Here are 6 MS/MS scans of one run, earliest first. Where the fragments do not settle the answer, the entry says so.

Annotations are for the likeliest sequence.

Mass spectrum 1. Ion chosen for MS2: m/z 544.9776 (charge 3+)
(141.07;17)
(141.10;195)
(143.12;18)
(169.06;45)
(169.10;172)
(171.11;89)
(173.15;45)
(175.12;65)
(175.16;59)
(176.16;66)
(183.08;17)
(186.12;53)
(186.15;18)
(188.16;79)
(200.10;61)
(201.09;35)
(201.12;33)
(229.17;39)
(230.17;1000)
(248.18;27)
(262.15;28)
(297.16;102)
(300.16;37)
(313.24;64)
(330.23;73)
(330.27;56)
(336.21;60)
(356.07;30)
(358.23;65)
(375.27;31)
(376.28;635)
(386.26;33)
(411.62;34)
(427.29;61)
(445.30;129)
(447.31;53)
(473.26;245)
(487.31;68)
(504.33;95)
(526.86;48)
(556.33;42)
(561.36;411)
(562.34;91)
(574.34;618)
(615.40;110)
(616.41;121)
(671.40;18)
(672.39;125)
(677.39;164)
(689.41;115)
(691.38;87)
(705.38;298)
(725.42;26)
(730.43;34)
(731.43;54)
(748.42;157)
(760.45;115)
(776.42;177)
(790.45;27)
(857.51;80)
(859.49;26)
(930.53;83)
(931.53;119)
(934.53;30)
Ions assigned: 376.28: y1 +K(tmt); 504.33: y2 +Q; 561.36: y3 +G; 689.41: y4 +Q; 760.45: y5 +A; 857.51: y6 +P; 445.30: b2 +K(tmt)S; 574.34: b3 +E; 705.38: b4 +M; 776.42: b5 +A; 487.31: y2-NH3; 671.40: y4-H2O; 672.39: y4-NH3; 427.29: b2-H2O; 556.33: b3-H2O; 330.27: a1; 677.39: a4; 748.42: a5; 141.10: internal AP-CO; 169.10: internal AP; 200.10: internal AQ; 297.16: internal PAQ; 230.17: cleaved tag
Proposed peptides:
#1 K(tmt)SEMAPAQGQK(tmt), probability 0.98
Mods: a TMT 6/10/11-plex tag on K1 and a TMT 6/10/11-plex tag on K11; Molecular formula: C64[13C]8H123N17[15N]2O21S; Theoretical neutral mass: 1631.9071 Da; Precursor error: +2.4 ppm; Bond coverage: 9 of 10; Observed mass: 1631.911 Da

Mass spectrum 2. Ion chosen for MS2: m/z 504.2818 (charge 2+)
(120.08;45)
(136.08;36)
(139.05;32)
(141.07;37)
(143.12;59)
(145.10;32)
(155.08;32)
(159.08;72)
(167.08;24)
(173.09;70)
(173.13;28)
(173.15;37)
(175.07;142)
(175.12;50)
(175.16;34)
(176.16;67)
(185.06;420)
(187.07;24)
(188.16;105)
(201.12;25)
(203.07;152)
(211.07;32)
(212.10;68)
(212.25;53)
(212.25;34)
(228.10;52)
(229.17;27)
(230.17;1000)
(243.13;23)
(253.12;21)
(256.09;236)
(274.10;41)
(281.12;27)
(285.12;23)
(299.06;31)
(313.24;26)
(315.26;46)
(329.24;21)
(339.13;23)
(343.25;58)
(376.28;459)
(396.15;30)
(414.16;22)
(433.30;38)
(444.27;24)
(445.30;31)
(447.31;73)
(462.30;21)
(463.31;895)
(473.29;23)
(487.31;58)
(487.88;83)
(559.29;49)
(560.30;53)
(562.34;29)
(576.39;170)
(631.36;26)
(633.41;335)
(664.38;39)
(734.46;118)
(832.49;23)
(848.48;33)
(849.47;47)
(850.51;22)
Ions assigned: 376.28: y1 +K(tmt); 463.31: y2 +S; 576.39: y3 +L; 633.41: y4 +G; 734.46: y5 +T; 203.07: b2 +DS; 274.10: b3 +A; 445.30: y2-H2O; 185.06: b2-H2O; 256.09: b3-H2O; 414.16: b5-H2O; 175.07: a2; 141.07: internal SA-H2O; 145.10: internal AT-CO; 155.08: internal AT-H2O; 159.08: internal SA; 173.09: internal AT; 173.13: internal LS-CO; 201.12: internal LS; 230.17: cleaved tag
Proposed peptides:
#1 DSATGLSK(tmt), probability 0.99
Mods: a TMT 6/10/11-plex tag on K8; Molecular formula: C39[13C]4H75N10[15N]O16; Theoretical neutral mass: 1006.5498 Da; Precursor error: -0.7 ppm; Bond coverage: 6 of 7; Observed mass: 1006.549 Da

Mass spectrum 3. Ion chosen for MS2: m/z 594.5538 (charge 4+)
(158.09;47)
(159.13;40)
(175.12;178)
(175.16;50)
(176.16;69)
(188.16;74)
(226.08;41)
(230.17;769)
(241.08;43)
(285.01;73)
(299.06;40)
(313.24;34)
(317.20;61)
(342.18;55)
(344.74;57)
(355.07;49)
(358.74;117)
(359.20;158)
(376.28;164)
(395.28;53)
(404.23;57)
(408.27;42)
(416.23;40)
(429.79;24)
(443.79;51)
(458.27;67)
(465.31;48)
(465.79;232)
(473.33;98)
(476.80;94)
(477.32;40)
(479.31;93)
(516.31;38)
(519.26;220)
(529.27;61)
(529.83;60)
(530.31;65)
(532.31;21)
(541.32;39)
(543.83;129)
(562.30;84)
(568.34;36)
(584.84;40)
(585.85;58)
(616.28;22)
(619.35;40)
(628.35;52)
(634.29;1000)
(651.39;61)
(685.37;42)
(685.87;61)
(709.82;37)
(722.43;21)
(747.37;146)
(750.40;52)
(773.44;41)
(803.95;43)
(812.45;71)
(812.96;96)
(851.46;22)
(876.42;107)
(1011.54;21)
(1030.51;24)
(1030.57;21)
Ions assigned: 175.12: y1 +R; 359.20: y3 +PS; 458.27: y4 +V; 408.27: y5(2+) +K(tmt); 476.80: y6(2+) +H; 541.32: y7(2+) +E; 584.84: y8(2+) +S; 628.35: y9(2+) +S; 685.37: y10(2+) +N; 317.20: b1 +(tmt)-S; 404.23: b2 +S; 519.26: b3 +D; 634.29: b4 +D; 747.37: b5 +L; 876.42: b6 +E; 158.09: y1-NH3; 342.18: y3-NH3; 532.31: y7-H2O(2+); 619.35: y9-H2O(2+); 616.28: b4-H2O; 230.17: cleaved tag; 685.87: y10(2+) 13C
Proposed peptides:
#1 (tmt)-SSDDLEENSSEHK(tmt)VPSR selected as M+1, probability 0.99
Mods: a TMT 6/10/11-plex tag on the N-terminus and a TMT 6/10/11-plex tag on K13; Molecular formula: C92[13C]8H162N26[15N]2O38; Theoretical neutral mass: 2373.1814 Da; Bond coverage: 15 of 16; Observed mass: 2374.186 Da (M+1 peak)

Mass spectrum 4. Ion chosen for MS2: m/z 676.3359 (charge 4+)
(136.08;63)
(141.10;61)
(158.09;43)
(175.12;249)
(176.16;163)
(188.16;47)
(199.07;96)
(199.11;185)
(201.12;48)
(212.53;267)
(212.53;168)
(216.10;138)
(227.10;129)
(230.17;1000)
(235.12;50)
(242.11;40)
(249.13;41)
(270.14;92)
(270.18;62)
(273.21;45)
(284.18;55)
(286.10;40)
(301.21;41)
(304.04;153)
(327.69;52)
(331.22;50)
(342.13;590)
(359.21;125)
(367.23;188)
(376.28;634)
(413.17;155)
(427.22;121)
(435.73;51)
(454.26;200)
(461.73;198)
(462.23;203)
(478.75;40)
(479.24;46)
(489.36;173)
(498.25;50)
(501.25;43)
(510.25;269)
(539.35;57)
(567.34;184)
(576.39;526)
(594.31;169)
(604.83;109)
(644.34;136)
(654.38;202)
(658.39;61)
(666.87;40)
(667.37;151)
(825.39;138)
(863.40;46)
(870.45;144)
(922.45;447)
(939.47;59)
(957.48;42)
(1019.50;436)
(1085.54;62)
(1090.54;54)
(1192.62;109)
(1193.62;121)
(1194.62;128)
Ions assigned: 175.12: y1 +R; 249.13: y4(2+) +HAN; 594.31: y5 +P; 825.39: y8 +GSS; 922.45: y9 +P; 461.73: y9(2+); 1019.50: y10 +P; 510.25: y10(2+); 1090.54: y11 +A; 367.23: b1 +(tmt)-H; 454.26: b2 +S; 567.34: b3 +L; 284.18: b3(2+); 654.38: b4 +S; 327.69: b4(2+); 870.45: b6 +SE; 435.73: b6(2+); 957.48: b7 +S; 479.24: b7(2+); 1085.54: b8 +Q; 158.09: y1-NH3; 501.25: y10-H2O(2+); 939.47: b7-H2O; 539.35: a3; 242.11: internal PGS; 342.13: internal PED; 413.17: internal APED; 230.17: cleaved tag; 462.23: y9(2+) 13C
Proposed peptides:
#1 (tmt)-HSLSSESQAPEDIAPPGSSPHANR selected as M+2, probability 0.99
Mods: a TMT 6/10/11-plex tag on the N-terminus; Molecular formula: C110[13C]4H179N34[15N]O41; Theoretical neutral mass: 2699.3102 Da; Bond coverage: 14 of 23; Observed mass: 2701.314 Da (M+2 peak)

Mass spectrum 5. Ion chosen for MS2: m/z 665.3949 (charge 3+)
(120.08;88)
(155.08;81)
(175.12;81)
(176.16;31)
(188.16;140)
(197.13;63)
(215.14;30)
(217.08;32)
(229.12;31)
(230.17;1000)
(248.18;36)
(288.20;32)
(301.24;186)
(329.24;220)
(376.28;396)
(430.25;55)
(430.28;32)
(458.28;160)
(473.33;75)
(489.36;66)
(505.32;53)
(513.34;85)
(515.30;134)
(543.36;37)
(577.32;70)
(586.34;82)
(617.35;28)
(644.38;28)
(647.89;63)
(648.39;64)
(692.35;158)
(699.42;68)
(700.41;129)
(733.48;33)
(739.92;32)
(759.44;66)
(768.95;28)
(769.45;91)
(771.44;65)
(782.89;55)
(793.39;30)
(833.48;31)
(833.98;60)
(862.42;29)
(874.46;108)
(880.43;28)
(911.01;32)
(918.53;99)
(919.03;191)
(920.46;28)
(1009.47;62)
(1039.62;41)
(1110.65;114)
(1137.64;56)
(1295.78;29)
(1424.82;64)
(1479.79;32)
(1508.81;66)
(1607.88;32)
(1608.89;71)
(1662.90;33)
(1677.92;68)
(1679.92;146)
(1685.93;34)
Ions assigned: none
Proposed peptides: unidentified
Observed mass: 1993.163 Da

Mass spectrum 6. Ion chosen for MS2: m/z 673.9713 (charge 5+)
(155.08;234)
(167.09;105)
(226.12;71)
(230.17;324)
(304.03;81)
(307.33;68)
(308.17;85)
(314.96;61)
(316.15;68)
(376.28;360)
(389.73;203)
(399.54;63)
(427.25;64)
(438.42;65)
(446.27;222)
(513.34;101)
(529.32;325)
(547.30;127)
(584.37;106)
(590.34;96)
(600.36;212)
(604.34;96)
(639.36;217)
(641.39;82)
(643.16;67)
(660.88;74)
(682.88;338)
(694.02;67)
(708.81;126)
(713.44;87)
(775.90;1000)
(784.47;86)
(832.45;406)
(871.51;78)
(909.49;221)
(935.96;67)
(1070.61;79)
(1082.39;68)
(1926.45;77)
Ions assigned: 376.28: y1 +K(tmt); 513.34: y2 +H; 584.37: y3 +A; 389.73: y4(2+) +H(cam); 446.27: y5(2+) +L; 547.30: y7(2+) +SD; 639.36: y9(2+) +AL; 682.88: y10(2+) +S; 529.32: b3 +(tmt)-IAD; 600.36: b4 +A; 713.44: b5 +L; 784.47: b6 +A; 871.51: b7 +S; 1070.61: b10 +AAG; 604.34: b11(2+) +H; 660.88: b12(2+) +L; 775.90: b14(2+) +DD; 832.45: b15(2+) +L; 909.49: b17(2+) +PG; 155.08: internal PG; 226.12: internal PGA; 308.17: internal LH(cam); 316.15: internal LSD; 230.17: cleaved tag
Proposed peptides:
#1 (tmt)-IADALASAAGHLDDLPGALSALSDLH(cam)AHK(tmt), probability 0.70
#2 another sequence or form, probability 0.30
Observed mass: 3364.820 Da

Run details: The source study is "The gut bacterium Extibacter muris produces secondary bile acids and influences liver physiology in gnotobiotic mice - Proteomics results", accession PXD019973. Sample origin: Mus musculus. Recorded for this sample: material: liver. Proteins were digested with trypsin. The data come from Q Exactive HF.